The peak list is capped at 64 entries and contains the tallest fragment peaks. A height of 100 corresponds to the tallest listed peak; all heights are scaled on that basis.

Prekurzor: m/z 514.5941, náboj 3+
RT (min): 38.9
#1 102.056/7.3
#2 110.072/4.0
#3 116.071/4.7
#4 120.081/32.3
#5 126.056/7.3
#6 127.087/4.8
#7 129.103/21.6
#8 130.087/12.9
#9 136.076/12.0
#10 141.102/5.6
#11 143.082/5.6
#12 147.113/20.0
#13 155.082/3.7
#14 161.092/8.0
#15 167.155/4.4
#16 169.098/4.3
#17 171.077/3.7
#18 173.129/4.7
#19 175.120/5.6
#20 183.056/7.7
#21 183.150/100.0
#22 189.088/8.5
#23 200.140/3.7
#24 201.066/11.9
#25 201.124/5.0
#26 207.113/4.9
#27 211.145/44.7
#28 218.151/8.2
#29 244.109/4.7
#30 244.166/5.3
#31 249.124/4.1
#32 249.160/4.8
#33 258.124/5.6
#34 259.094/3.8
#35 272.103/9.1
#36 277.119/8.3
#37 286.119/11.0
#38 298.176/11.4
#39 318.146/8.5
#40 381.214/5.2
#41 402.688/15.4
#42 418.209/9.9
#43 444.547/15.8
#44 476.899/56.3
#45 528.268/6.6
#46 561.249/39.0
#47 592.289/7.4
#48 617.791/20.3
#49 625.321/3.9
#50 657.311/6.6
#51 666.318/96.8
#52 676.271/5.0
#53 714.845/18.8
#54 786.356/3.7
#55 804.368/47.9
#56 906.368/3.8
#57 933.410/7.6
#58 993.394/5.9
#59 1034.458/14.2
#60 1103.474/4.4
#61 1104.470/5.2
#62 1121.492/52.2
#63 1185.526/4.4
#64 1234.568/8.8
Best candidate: LPPLSTEPDRC[Carbamidomethyl]EK
P(correct): 99%
Formula: C65H108N18O23S
Share of listed intensity explained: 75%
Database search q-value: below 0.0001
Neutral mass: 1540.760 Da
Interpreted peaks:
m/z 147.113: y1
m/z 592.289: y4
m/z 804.368: y6
m/z 402.688: y6²⁺
m/z 933.410: y7
m/z 1034.458: y8
m/z 1121.492: y9
m/z 561.249: y9²⁺
m/z 1234.568: y10
m/z 617.791: y10²⁺
m/z 666.318: y11²⁺
m/z 444.547: y11³⁺
m/z 714.845: y12²⁺
m/z 476.899: y12³⁺
m/z 211.145: b2
m/z 129.103: y1-H2O
m/z 130.087: y1-NH3
m/z 786.356: y6-H2O
m/z 1103.474: y9-H2O
m/z 1104.470: y9-NH3
m/z 657.311: y11-H2O²⁺
m/z 183.150: a2
m/z 161.092: int(ST-CO)
m/z 171.077: int(ST-H2O)
m/z 173.129: int(LS-CO)
m/z 189.088: int(ST)
m/z 201.124: int(LS)
m/z 298.176: int(PLS)
m/z 528.268: int(PLSTE)
m/z 625.321: int(PPLSTE)
m/z 102.056: E immonium

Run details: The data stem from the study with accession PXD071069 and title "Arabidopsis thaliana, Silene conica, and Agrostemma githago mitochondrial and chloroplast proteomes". The study asks how loss of mitochondrial tRNA and ribosomal protein genes has reshaped the mitochondrial translation machinery, by comparing proteomes of purified mitochondria, purified chloroplasts and total leaf tissue across flowering plants with different mitochondrial gene content. Two biological replicates were taken per species and sample type. This subset holds the Arabidopsis thaliana purified chloroplast replicates. Cleavage enzyme: trypsin. The peptide ions were fragmented by HCD; the mass spectrometer was Q Exactive HF.